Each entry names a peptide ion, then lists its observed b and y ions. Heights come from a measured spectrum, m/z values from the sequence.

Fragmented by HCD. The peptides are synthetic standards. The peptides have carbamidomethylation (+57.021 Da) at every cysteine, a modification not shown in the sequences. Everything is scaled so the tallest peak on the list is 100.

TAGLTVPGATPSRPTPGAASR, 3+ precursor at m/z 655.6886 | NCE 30
m/z = 173.092 | rel = 5 | label = b2
m/z = 175.119 | rel = 1 | label = y1
m/z = 230.114 | rel = 11 | label = b3
m/z = 343.198 | rel = 3 | label = b4
m/z = 444.245 | rel = 2 | label = b5
m/z = 543.314 | rel = 2 | label = b6
m/z = 548.797 | rel = 1 | label = y11(2+)
m/z = 558.299 | rel = 1 | label = y6
m/z = 599.320 | rel = 1 | label = y12(2+)
m/z = 634.839 | rel = 1 | label = y13(2+)
m/z = 663.350 | rel = 3 | label = y14(2+)
m/z = 697.388 | rel = 1 | label = b8
m/z = 711.876 | rel = 100 | label = y15(2+)
m/z = 752.910 | rel = 1 | label = b16(2+)
m/z = 756.400 | rel = 1 | label = y8
m/z = 761.410 | rel = 12 | label = y16(2+)
m/z = 811.934 | rel = 25 | label = y17(2+)
m/z = 868.476 | rel = 2 | label = y18(2+)
m/z = 869.473 | rel = 1 | label = b10
m/z = 896.987 | rel = 11 | label = y19(2+)
m/z = 932.505 | rel = 1 | label = y20(2+)

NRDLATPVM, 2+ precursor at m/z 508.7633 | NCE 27
m/z = 150.058 | rel = 39 | label = y1
m/z = 249.127 | rel = 5 | label = y2
m/z = 336.177 | rel = 6 | label = b6(2+)
m/z = 346.180 | rel = 31 | label = y3
m/z = 384.704 | rel = 9 | label = b7(2+)
m/z = 434.238 | rel = 5 | label = b8(2+)
m/z = 447.227 | rel = 5 | label = y4
m/z = 570.299 | rel = 16 | label = b5
m/z = 671.347 | rel = 100 | label = b6
m/z = 867.468 | rel = 44 | label = b8

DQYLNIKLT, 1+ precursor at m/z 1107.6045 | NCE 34
m/z = 233.150 | rel = 2 | label = y2
m/z = 244.093 | rel = 100 | label = b2
m/z = 361.245 | rel = 24 | label = y3
m/z = 407.156 | rel = 95 | label = b3
m/z = 474.329 | rel = 6 | label = y4
m/z = 520.240 | rel = 31 | label = b4
m/z = 634.283 | rel = 24 | label = b5
m/z = 701.456 | rel = 2 | label = y6
m/z = 747.367 | rel = 24 | label = b6
m/z = 875.462 | rel = 1 | label = b7
m/z = 988.546 | rel = 14 | label = b8
m/z = 992.578 | rel = 1 | label = y8

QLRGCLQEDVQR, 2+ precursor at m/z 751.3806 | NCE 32
m/z = 175.119 | rel = 48 | label = y1
m/z = 242.150 | rel = 6 | label = b2
m/z = 303.178 | rel = 9 | label = y2
m/z = 398.251 | rel = 12 | label = b3
m/z = 402.246 | rel = 100 | label = y3
m/z = 455.272 | rel = 3 | label = b4
m/z = 517.273 | rel = 23 | label = y4
m/z = 550.761 | rel = 15 | label = b9(2+)
m/z = 615.303 | rel = 4 | label = b5
m/z = 630.809 | rel = 12 | label = y10(2+)
m/z = 646.315 | rel = 12 | label = y5
m/z = 687.351 | rel = 6 | label = y11(2+)
m/z = 728.387 | rel = 7 | label = b6
m/z = 774.374 | rel = 15 | label = y6
m/z = 856.446 | rel = 8 | label = b7
m/z = 887.458 | rel = 11 | label = y7
m/z = 985.488 | rel = 15 | label = b8
m/z = 1047.489 | rel = 6 | label = y8
m/z = 1100.515 | rel = 88 | label = b9
m/z = 1104.510 | rel = 31 | label = y9
m/z = 1199.584 | rel = 10 | label = b10
m/z = 1327.642 | rel = 18 | label = b11

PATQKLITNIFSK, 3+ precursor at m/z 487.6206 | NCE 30
m/z = 147.113 | rel = 27 | label = y1
m/z = 169.097 | rel = 33 | label = b2
m/z = 234.145 | rel = 34 | label = y2
m/z = 263.653 | rel = 4 | label = b5(2+)
m/z = 270.145 | rel = 10 | label = b3
m/z = 320.195 | rel = 30 | label = b6(2+)
m/z = 376.737 | rel = 8 | label = b7(2+)
m/z = 381.213 | rel = 35 | label = y3
m/z = 398.203 | rel = 16 | label = b4
m/z = 484.282 | rel = 13 | label = b9(2+)
m/z = 494.297 | rel = 14 | label = y4
m/z = 526.298 | rel = 25 | label = b5
m/z = 532.329 | rel = 13 | label = y9(2+)
m/z = 540.824 | rel = 6 | label = b10(2+)
m/z = 596.358 | rel = 4 | label = y10(2+)
m/z = 608.340 | rel = 26 | label = y5
m/z = 639.382 | rel = 22 | label = b6
m/z = 646.882 | rel = 42 | label = y11(2+)
m/z = 682.401 | rel = 70 | label = y12(2+)
m/z = 709.388 | rel = 100 | label = y6
m/z = 752.466 | rel = 4 | label = b7
m/z = 822.472 | rel = 69 | label = y7
m/z = 935.556 | rel = 24 | label = y8
m/z = 967.557 | rel = 5 | label = b9
m/z = 1063.651 | rel = 14 | label = y9

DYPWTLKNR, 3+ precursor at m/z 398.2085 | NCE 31
m/z = 175.119 | rel = 13 | label = y1
m/z = 209.132 | rel = 1 | label = y3(2+)
m/z = 265.674 | rel = 1 | label = y4(2+)
m/z = 279.098 | rel = 4 | label = b2
m/z = 289.162 | rel = 9 | label = y2
m/z = 316.198 | rel = 3 | label = y5(2+)
m/z = 409.238 | rel = 19 | label = y6(2+)
m/z = 417.257 | rel = 18 | label = y3
m/z = 457.764 | rel = 41 | label = y7(2+)
m/z = 530.341 | rel = 26 | label = y4
m/z = 631.389 | rel = 100 | label = y5
m/z = 663.277 | rel = 1 | label = b5
m/z = 817.468 | rel = 41 | label = y6

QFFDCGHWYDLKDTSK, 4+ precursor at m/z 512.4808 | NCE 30
m/z = 147.113 | rel = 16 | label = y1
m/z = 234.145 | rel = 7 | label = y2
m/z = 276.134 | rel = 2 | label = b2
m/z = 289.661 | rel = 3 | label = y5(2+)
m/z = 335.193 | rel = 13 | label = y3
m/z = 346.203 | rel = 100 | label = y6(2+)
m/z = 450.219 | rel = 39 | label = y4
m/z = 485.248 | rel = 3 | label = y8(2+)
m/z = 503.898 | rel = 15 | label = y12(3+)
m/z = 542.240 | rel = 29 | label = y13(3+)
m/z = 578.314 | rel = 23 | label = y5
m/z = 591.263 | rel = 30 | label = y14(3+)
m/z = 646.817 | rel = 4 | label = y10(2+)
m/z = 675.328 | rel = 14 | label = y11(2+)
m/z = 691.398 | rel = 3 | label = y6
m/z = 755.343 | rel = 16 | label = y12(2+)
m/z = 806.425 | rel = 3 | label = y7
m/z = 812.857 | rel = 19 | label = y13(2+)
m/z = 886.391 | rel = 2 | label = y14(2+)
m/z = 969.489 | rel = 3 | label = y8

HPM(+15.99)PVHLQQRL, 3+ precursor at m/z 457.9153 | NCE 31
m/z = 132.102 | rel = 53 | label = y1
m/z = 235.119 | rel = 24 | label = b2
m/z = 358.171 | rel = 10 | label = b6(2+)
m/z = 397.735 | rel = 55 | label = y6(2+)
m/z = 447.269 | rel = 15 | label = y7(2+)
m/z = 495.796 | rel = 100 | label = y8(2+)
m/z = 544.320 | rel = 93 | label = y4
m/z = 578.276 | rel = 31 | label = b5
m/z = 617.840 | rel = 35 | label = y10(2+)
m/z = 657.404 | rel = 86 | label = y5
m/z = 794.463 | rel = 63 | label = y6
m/z = 990.584 | rel = 86 | label = y8

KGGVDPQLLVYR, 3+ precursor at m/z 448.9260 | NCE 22
m/z = 175.119 | rel = 5 | label = y1
m/z = 219.129 | rel = 3 | label = y3(2+)
m/z = 229.124 | rel = 1 | label = b5(2+)
m/z = 275.671 | rel = 15 | label = y4(2+)
m/z = 277.650 | rel = 6 | label = b6(2+)
m/z = 332.213 | rel = 5 | label = y5(2+)
m/z = 338.182 | rel = 25 | label = y2
m/z = 341.680 | rel = 24 | label = b7(2+)
m/z = 342.214 | rel = 3 | label = b4
m/z = 398.222 | rel = 15 | label = b8(2+)
m/z = 437.251 | rel = 82 | label = y3
m/z = 444.769 | rel = 16 | label = y7(2+)
m/z = 454.764 | rel = 5 | label = b9(2+)
m/z = 457.241 | rel = 52 | label = b5
m/z = 502.282 | rel = 1 | label = y8(2+)
m/z = 504.298 | rel = 1 | label = b10(2+)
m/z = 550.335 | rel = 100 | label = y4
m/z = 554.293 | rel = 4 | label = b6
m/z = 663.419 | rel = 57 | label = y5
m/z = 682.352 | rel = 82 | label = b7
m/z = 791.477 | rel = 3 | label = y6
m/z = 795.436 | rel = 37 | label = b8
m/z = 908.520 | rel = 4 | label = b9

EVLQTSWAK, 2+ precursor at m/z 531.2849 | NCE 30
m/z = 147.113 | rel = 54 | label = y1
m/z = 218.150 | rel = 22 | label = y2
m/z = 229.118 | rel = 49 | label = b2
m/z = 342.202 | rel = 5 | label = b3
m/z = 360.687 | rel = 7 | label = y6(2+)
m/z = 404.229 | rel = 17 | label = y3
m/z = 417.229 | rel = 15 | label = y7(2+)
m/z = 470.261 | rel = 5 | label = b4
m/z = 491.261 | rel = 29 | label = y4
m/z = 592.309 | rel = 100 | label = y5
m/z = 658.341 | rel = 10 | label = b6
m/z = 720.367 | rel = 73 | label = y6
m/z = 833.452 | rel = 80 | label = y7

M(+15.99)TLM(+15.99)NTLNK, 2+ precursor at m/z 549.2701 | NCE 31
m/z = 147.113 | rel = 47 | label = y1
m/z = 249.090 | rel = 67 | label = b2
m/z = 261.156 | rel = 87 | label = y2
m/z = 362.174 | rel = 23 | label = b3
m/z = 368.687 | rel = 6 | label = y6(2+)
m/z = 374.240 | rel = 24 | label = y3
m/z = 425.229 | rel = 19 | label = y7(2+)
m/z = 475.287 | rel = 24 | label = y4
m/z = 475.752 | rel = 2 | label = y8(2+)
m/z = 509.210 | rel = 7 | label = b4
m/z = 589.330 | rel = 72 | label = y5
m/z = 623.253 | rel = 3 | label = b5
m/z = 724.300 | rel = 7 | label = b6
m/z = 736.366 | rel = 100 | label = y6
m/z = 849.450 | rel = 89 | label = y7
m/z = 950.498 | rel = 26 | label = y8

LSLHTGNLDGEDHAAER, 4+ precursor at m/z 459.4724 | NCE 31
m/z = 175.119 | rel = 41 | label = y1
m/z = 201.123 | rel = 38 | label = b2
m/z = 292.151 | rel = 35 | label = y5(2+)
m/z = 304.162 | rel = 4 | label = y2
m/z = 349.664 | rel = 27 | label = y6(2+)
m/z = 362.193 | rel = 8 | label = b7(2+)
m/z = 371.504 | rel = 4 | label = y10(3+)
m/z = 375.199 | rel = 29 | label = y3
m/z = 414.186 | rel = 8 | label = y7(2+)
m/z = 442.696 | rel = 85 | label = y8(2+)
m/z = 446.236 | rel = 51 | label = y4
m/z = 500.210 | rel = 84 | label = y9(2+)
m/z = 507.894 | rel = 100 | label = y14(3+)
m/z = 545.589 | rel = 13 | label = y15(3+)
m/z = 556.752 | rel = 19 | label = y10(2+)
m/z = 574.599 | rel = 65 | label = y16(3+)
m/z = 583.295 | rel = 21 | label = y5
m/z = 613.773 | rel = 7 | label = y11(2+)
m/z = 642.284 | rel = 35 | label = y12(2+)
m/z = 692.808 | rel = 40 | label = y13(2+)
m/z = 698.322 | rel = 25 | label = y6
m/z = 723.378 | rel = 35 | label = b7
m/z = 761.337 | rel = 8 | label = y14(2+)
m/z = 884.386 | rel = 11 | label = y8
m/z = 999.413 | rel = 9 | label = y9

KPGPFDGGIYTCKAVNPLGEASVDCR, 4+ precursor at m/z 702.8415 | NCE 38
m/z = 175.119 | rel = 36 | label = y1
m/z = 226.155 | rel = 13 | label = b2
m/z = 335.150 | rel = 100 | label = y2
m/z = 450.177 | rel = 20 | label = y3
m/z = 527.298 | rel = 4 | label = b5
m/z = 549.245 | rel = 16 | label = y4
m/z = 636.277 | rel = 33 | label = y5
m/z = 642.325 | rel = 11 | label = b6
m/z = 694.335 | rel = 5 | label = y13(2+)
m/z = 699.346 | rel = 8 | label = b7
m/z = 707.314 | rel = 30 | label = y6
m/z = 711.348 | rel = 7 | label = b13(2+)
m/z = 746.866 | rel = 21 | label = b14(2+)
m/z = 756.367 | rel = 15 | label = b8
m/z = 796.401 | rel = 18 | label = b15(2+)
m/z = 836.357 | rel = 8 | label = y7
m/z = 838.398 | rel = 5 | label = y15(2+)
m/z = 853.422 | rel = 25 | label = b16(2+)
m/z = 869.452 | rel = 31 | label = b9
m/z = 893.378 | rel = 68 | label = y8
m/z = 1006.462 | rel = 10 | label = y9
m/z = 1032.515 | rel = 15 | label = b10
m/z = 1133.563 | rel = 14 | label = b11
m/z = 1293.593 | rel = 4 | label = b12